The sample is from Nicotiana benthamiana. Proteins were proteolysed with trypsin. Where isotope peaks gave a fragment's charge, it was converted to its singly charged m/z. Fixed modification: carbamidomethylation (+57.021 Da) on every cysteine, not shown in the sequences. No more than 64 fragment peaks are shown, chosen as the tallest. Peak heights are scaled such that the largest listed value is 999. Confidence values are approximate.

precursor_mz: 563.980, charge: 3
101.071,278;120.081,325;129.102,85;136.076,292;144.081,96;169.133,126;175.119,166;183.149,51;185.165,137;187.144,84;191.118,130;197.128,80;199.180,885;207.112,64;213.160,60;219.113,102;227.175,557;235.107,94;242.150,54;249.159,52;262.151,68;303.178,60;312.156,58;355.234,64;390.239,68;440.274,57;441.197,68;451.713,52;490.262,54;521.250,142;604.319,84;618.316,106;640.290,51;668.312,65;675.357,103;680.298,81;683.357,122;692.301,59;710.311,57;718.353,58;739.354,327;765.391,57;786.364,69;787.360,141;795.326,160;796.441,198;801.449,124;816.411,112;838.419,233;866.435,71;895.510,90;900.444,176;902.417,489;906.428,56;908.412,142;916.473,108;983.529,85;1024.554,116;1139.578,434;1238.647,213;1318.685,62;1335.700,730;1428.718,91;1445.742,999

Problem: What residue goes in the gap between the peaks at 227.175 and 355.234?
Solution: Spacing 128.059 -> glutamine (Q), residue mass 128.059.

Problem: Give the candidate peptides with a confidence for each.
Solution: LLQPVDEVLNEHKR
Chance of being right: 99%
Other candidates: none

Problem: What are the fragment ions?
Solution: 1445.742 [y12-H2O+], 199.180 [a2+], 1335.700 [y11+], 227.175 [b2+], 1139.578 [y9+], 101.071 [Imm-Q], 1238.647 [y10+], 796.441 [y6+], 175.119 [y1+], 185.165 [internal-VL-CO], 169.133 [internal-PV-CO], 683.357 [y5+], 1024.554 [y8+], 895.510 [y7+], 197.128 [internal-PV], 441.197 [internal-PVDE], 355.234 [b3+], 1318.685 [y11-NH3+], 213.160 [internal-VL], 312.156 [internal-PVD], 440.274 [y3+], 242.150 [internal-LQ]